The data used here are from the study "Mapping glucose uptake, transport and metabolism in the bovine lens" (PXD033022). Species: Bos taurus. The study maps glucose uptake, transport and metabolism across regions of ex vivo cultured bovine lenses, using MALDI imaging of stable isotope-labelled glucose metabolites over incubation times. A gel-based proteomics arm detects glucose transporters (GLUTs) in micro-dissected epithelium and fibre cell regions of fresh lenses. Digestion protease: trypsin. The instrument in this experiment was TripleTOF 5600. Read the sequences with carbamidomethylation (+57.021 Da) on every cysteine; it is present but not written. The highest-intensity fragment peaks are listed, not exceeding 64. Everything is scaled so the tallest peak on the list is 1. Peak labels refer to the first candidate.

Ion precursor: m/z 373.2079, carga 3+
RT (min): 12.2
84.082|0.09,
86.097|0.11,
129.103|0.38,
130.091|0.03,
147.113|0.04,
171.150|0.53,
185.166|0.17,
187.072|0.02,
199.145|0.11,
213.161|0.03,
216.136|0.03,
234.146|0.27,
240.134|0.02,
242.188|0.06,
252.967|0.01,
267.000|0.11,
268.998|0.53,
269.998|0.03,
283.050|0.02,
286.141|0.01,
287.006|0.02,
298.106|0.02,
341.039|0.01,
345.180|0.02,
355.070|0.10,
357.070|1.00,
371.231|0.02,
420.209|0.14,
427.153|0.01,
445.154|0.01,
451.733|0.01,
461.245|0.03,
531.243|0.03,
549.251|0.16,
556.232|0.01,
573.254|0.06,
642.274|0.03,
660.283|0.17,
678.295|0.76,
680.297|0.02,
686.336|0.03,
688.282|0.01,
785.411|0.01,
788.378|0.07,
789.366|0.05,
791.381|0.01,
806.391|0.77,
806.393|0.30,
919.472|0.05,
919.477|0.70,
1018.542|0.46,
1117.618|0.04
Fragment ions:
  806.391 y(7)
  678.295 y(6)
  171.150 a(2)
  1018.542 y(9)
  129.103 y(1)-18
  234.146 y(2)
  185.166 internal-VI-28
  660.283 y(6)-18
  549.251 y(5)
  420.209 y(4)
  199.145 b(2)
  86.097 immonium L/I
  84.082 immonium K-17
  788.378 y(7)-18
  242.188 internal-IK
  919.472 y(8)
  789.366 y(7)-17
  1117.618 precursor
  147.113 y(1)
  531.243 y(5)-18
  213.161 internal-VI
  216.136 y(2)-18
  371.231 internal-IKE
  187.072 internal-EG
  345.180 y(3)-18
  451.733 y(8)-17^2
  445.154 internal-EEGE
Ranked matches: {"VVIKEEGESK": "99%"}
Calculated mass: 1116.6027 Da | Error: -0.7 ppm | Intensity explained: 59% | Bond coverage: 8 of 9 | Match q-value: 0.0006 | Protein: Filensin (BFSP1, Q06002) | Protein's organism: Bos taurus | Measured neutral mass: 1116.602 Da | Order not shown by the fragments: G7-E8